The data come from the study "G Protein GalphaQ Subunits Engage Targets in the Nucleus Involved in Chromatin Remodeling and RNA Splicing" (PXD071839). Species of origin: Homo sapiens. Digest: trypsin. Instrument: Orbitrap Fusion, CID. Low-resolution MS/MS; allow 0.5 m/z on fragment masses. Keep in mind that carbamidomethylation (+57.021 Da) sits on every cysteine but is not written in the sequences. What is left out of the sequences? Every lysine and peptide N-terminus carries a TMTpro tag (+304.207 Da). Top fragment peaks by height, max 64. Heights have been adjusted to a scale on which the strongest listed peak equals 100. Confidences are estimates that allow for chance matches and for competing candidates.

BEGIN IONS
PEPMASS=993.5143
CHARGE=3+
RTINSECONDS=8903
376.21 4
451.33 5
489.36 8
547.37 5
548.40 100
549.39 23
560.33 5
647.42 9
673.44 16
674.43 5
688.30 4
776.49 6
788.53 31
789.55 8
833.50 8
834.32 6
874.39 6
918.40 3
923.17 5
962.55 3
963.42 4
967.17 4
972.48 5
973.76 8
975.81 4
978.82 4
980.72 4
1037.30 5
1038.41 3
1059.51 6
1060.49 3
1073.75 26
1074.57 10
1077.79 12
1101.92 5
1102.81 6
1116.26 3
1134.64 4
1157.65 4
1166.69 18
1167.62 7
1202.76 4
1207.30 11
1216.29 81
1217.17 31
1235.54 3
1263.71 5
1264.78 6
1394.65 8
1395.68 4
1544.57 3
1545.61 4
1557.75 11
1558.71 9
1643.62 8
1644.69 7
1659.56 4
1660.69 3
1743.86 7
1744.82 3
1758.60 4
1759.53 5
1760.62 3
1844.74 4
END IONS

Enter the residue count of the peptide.
The peptide is 21 residues long.

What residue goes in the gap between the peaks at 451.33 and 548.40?
The separation is 97.07, consistent with proline (P) at residue mass 97.05.

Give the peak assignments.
[(451.33, "y1 +K"), (548.40, "y2 +P"), (647.42, "y3 +V"), (776.49, "y4 +E"), (833.50, "y5 +G"), (1134.64, "y7 +DW"), (376.21, "b1 +A"), (489.36, "b2 +I"), (560.33, "b3 +A"), (673.44, "b4 +L"), (788.53, "b5 +D"), (972.48, "b7 +PS"), (1059.51, "b8 +S"), (1263.71, "b10 +GF"), (1394.65, "b11 +M"), (1557.75, "b12 +Y"), (1743.86, "b13 +W"), (980.72, "b15²⁺ +TD"), (1073.75, "b16²⁺ +W"), (1101.92, "b17²⁺ +G"), (1166.69, "b18²⁺ +E"), (1216.29, "b19²⁺ +V"), (1264.78, "b20²⁺ +P"), (1157.65, "b18-H2O²⁺"), (1207.30, "b19-H2O²⁺"), (549.39, "y2 isotope"), (674.43, "b4 isotope"), (789.55, "b5 isotope"), (834.32, "y5 isotope"), (1060.49, "b8 isotope"), (1395.68, "b11 isotope"), (1558.71, "b12 isotope"), (1744.82, "b13 isotope")]

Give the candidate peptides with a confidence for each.
#1 AIALDPSSGFMYWTDWGEVPK, almost certain, 99%